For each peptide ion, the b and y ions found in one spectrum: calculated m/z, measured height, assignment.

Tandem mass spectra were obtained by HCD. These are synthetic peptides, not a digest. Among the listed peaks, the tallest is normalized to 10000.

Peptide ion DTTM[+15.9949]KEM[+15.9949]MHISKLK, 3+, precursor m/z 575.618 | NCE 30
147.11, 10000 <y1>
217.08, 4531 <b2>
260.20, 1959 <y2>
363.24, 1626 <y6^2>
475.32, 4380 <y4>
502.27, 985 <y8^2>
566.80, 6597 <y9^2>
588.41, 3164 <y5>
630.84, 2844 <y10^2>
704.36, 2866 <y11^2>
725.47, 1698 <y6>
754.89, 4470 <y12^2>
789.87, 1581 <b13^2>

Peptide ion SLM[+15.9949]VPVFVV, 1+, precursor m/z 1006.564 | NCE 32
201.12, 496 <b2>
217.15, 163 <y2>
348.16, 10000 <b3>
364.22, 1316 <y3>
447.23, 2925 <b4>
463.29, 130 <y4>
544.28, 1472 <b5>
560.34, 6055 <y5>
643.35, 1031 <b6>
659.41, 562 <y6>
790.42, 1730 <b7>
889.49, 566 <b8>

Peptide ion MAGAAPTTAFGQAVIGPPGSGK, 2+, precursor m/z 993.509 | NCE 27
203.08, 413 <b2>
204.13, 359 <y2>
260.11, 1165 <b3>
331.14, 2720 <b4>
402.18, 3091 <b5>
445.24, 1137 <y5>
542.29, 5054 <y6>
599.31, 10000 <y7>
701.33, 500 <b8>
712.40, 4336 <y8>
772.37, 644 <b9>
792.92, 6338 <y17^2>
811.47, 1532 <y9>
828.44, 1747 <y18^2>
882.50, 1527 <y10>
919.43, 834 <b10>
1010.56, 495 <y11>
1067.58, 4185 <y12>
1104.51, 377 <b12>
1175.55, 920 <b13>
1214.65, 3604 <y13>
1274.62, 875 <b14>
1285.69, 1532 <y14>
1386.74, 1338 <y15>
1387.70, 1865 <b15>
1444.73, 385 <b16>
1487.79, 417 <y16>
1584.84, 9121 <y17>
1655.88, 908 <y18>

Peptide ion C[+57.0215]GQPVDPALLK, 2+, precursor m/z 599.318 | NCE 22
147.11, 291 <y1>
218.06, 757 <b2>
260.20, 359 <y2>
346.12, 6289 <b3>
373.28, 61 <y3>
426.76, 439 <y8^2>
443.17, 120 <b4>
490.79, 425 <y9^2>
541.37, 1517 <y5>
542.24, 300 <b5>
656.40, 680 <y6>
657.27, 604 <b6>
755.47, 266 <y7>
825.36, 67 <b8>
852.52, 10000 <y8>
938.44, 222 <b9>
980.58, 253 <y9>
1037.60, 155 <y10>
1051.52, 244 <b10>

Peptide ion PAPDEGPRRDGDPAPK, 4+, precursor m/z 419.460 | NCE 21
169.10, 1779 <b2>
244.17, 896 <y2>
381.18, 570 <b4>
389.21, 870 <y11^3>
410.70, 302 <b8^2>
412.26, 3450 <y4>
421.86, 3340 <b12^3>
432.22, 2822 <y12^3>
477.89, 1411 <b14^3>
502.91, 10000 <y14^3>
526.59, 2798 <y15^3>
632.29, 571 <b12^2>
716.33, 250 <b14^2>

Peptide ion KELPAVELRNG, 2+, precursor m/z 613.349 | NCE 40
190.08, 285 <y2>
258.14, 1791 <b2>
344.19, 35 <y6^2>
346.18, 687 <y3>
371.23, 2345 <b3>
428.24, 1085 <y8^2>
459.27, 3718 <y4>
468.28, 34 <b4>
484.78, 65 <y9^2>
539.32, 42 <b5>
588.31, 1149 <y5>
638.39, 188 <b6>
687.38, 1289 <y6>
758.42, 2091 <y7>
767.43, 38 <b7>
855.47, 10000 <y8>
880.51, 24 <b8>
968.55, 1844 <y9>
1097.59, 1102 <y10>

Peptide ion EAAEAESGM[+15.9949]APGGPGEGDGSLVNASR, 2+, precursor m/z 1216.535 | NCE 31
175.12, 963 <y1>
201.09, 2134 <b2>
262.15, 1284 <y2>
272.12, 2358 <b3>
333.19, 1473 <y3>
401.17, 1218 <b4>
447.23, 3721 <y4>
472.20, 1166 <b5>
546.30, 1250 <y5>
601.25, 939 <b6>
659.38, 676 <y6>
688.28, 290 <b7>
735.35, 1935 <y16^2>
745.30, 1225 <b8>
746.42, 532 <y7>
770.87, 270 <y17^2>
803.44, 9092 <y8>
892.34, 1418 <b9>
918.46, 1910 <y9>
963.37, 1360 <b10>
975.49, 3799 <y10>
1104.53, 549 <y11>
1161.55, 231 <y12>
1258.60, 2637 <y13>
1315.62, 1486 <y14>
1372.65, 1263 <y15>
1469.70, 10000 <y16>
1540.73, 1506 <y17>

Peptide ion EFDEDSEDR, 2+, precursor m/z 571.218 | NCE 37
175.12, 5957 <y1>
253.61, 141 <y4^2>
277.12, 319 <b2>
290.15, 4565 <y2>
392.15, 158 <b3>
419.19, 1316 <y3>
506.22, 10000 <y4>
621.25, 9390 <y5>
750.29, 5410 <y6>
865.32, 9434 <y7>
1012.39, 584 <y8>

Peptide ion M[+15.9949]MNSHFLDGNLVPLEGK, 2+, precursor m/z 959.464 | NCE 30
147.11, 247 <y1>
204.13, 1161 <y2>
279.08, 207 <b2>
333.18, 1337 <y3>
393.13, 158 <b3>
446.26, 256 <y4>
480.16, 136 <b4>
543.31, 10000 <y5>
582.23, 1017 <b10^2>
617.22, 581 <b5>
638.78, 449 <b11^2>
642.38, 495 <y6>
719.89, 158 <y13^2>
764.29, 789 <b6>
877.37, 182 <b7>
926.53, 542 <y9>
992.40, 610 <b8>
1041.56, 261 <y10>
1154.64, 178 <y11>
1163.46, 1000 <b10>
1276.54, 1165 <b11>
1301.71, 421 <y12>
1375.61, 1835 <b12>

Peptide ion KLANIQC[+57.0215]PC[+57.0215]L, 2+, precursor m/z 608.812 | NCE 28
132.10, 626 <y1>
242.19, 469 <b2>
292.13, 2332 <y2>
313.22, 599 <b3>
334.71, 558 <b6^2>
389.19, 10000 <y3>
414.72, 1236 <b7^2>
463.25, 392 <b8^2>
540.35, 1599 <b5>
543.27, 230 <b9^2>
549.22, 3035 <y4>
668.41, 3057 <b6>
677.27, 537 <y5>
828.44, 7661 <b7>
925.49, 360 <b8>
975.44, 154 <y8>
1085.52, 1362 <b9>

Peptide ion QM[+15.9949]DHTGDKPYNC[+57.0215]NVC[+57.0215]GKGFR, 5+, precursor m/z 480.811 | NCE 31
175.12, 3164 <y1>
254.16, 511 <y4^2>
282.67, 1143 <y5^2>
322.19, 1038 <y2>
362.68, 4919 <y6^2>
366.50, 588 <y9^3>
379.21, 10000 <y3>
412.22, 2791 <y7^2>
469.24, 2695 <y8^2>
491.22, 1646 <y12^3>
507.30, 1273 <y4>
513.72, 1057 <b9^2>
533.92, 1053 <y13^3>
549.25, 4441 <y9^2>
564.33, 8047 <y5>
606.27, 2632 <y10^2>
624.95, 872 <y16^3>
687.81, 1267 <y11^2>
724.36, 6865 <y6>
736.33, 2954 <y12^2>
823.42, 1061 <y7>
1026.43, 2059 <b9>

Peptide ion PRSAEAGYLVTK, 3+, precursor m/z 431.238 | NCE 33
147.11, 4004 <y1>
171.10, 526 <b3^2>
206.62, 1532 <b4^2>
230.66, 465 <y4^2>
248.16, 8184 <y2>
254.16, 1558 <b2>
271.14, 4722 <b5^2>
306.66, 2205 <b6^2>
312.19, 779 <y5^2>
335.17, 1145 <b7^2>
341.19, 1078 <b3>
347.23, 5703 <y3>
412.23, 4751 <b4>
416.70, 283 <b8^2>
460.31, 6870 <y4>
541.27, 10000 <b5>
597.83, 425 <y11^2>
612.31, 1783 <b6>
623.38, 2181 <y5>
669.33, 7104 <b7>
680.40, 5771 <y6>
751.43, 2180 <y7>
832.39, 2145 <b8>
880.48, 353 <y8>
945.48, 474 <b9>